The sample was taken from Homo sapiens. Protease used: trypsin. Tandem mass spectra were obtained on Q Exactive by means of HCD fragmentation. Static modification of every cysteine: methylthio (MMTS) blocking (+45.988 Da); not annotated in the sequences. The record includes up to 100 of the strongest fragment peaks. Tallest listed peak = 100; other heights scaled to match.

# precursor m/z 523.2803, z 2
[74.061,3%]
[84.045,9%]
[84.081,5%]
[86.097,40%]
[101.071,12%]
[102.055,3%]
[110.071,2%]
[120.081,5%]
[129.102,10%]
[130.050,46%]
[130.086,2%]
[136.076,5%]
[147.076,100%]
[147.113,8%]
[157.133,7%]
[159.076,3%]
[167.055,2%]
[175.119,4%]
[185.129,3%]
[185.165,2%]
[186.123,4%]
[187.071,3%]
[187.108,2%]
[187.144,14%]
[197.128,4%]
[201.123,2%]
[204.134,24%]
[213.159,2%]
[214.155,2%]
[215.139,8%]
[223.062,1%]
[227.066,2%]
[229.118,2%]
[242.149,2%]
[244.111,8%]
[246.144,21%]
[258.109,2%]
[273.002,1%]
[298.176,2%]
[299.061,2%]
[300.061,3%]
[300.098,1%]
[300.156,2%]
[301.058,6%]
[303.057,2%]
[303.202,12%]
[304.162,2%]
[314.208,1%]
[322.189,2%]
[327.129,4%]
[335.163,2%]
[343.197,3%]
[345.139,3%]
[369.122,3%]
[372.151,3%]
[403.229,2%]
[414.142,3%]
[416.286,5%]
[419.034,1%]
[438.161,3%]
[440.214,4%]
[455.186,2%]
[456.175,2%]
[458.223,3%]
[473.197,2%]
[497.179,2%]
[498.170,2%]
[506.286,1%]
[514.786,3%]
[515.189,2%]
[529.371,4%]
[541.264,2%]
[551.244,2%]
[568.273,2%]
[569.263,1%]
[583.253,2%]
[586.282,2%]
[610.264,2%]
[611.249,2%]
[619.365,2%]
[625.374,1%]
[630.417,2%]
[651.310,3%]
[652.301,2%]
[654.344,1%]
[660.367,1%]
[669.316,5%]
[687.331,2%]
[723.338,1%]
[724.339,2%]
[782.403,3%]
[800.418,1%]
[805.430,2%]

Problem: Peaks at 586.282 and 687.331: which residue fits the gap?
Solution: The distance between the peaks is 101.049, which fits the residue mass of threonine (T), 101.048.

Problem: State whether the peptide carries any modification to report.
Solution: The answer is no.

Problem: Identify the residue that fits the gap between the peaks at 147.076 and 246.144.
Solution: The difference is 99.068, which corresponds to valine (V), residue mass 99.068.

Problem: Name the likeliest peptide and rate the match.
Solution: TLQDQTLVQ
Assignment confidence: 99%

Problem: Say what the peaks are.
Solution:
147.076  y1
130.050  y1-NH3
86.097  imm(L/I)
246.144  y2
187.144  a2
101.071  imm(Q)
84.045  imm(Q-NH3)
215.139  b2
669.316  b6-H2O
197.128  b2-H2O
327.129  DQT-H2O internal
440.214  b4-H2O
372.151  QDQ internal
345.139  DQT internal
458.223  b4
782.403  b7-H2O
74.061  a1
343.197  b3
229.118  y2-NH3
242.149  LQ internal
185.165  LV-CO internal
568.273  b5-H2O
586.282  b5
687.331  b6
473.197  QDQT internal
214.155  LQ-CO internal
213.159  LV internal
314.208  TLV internal
800.418  b7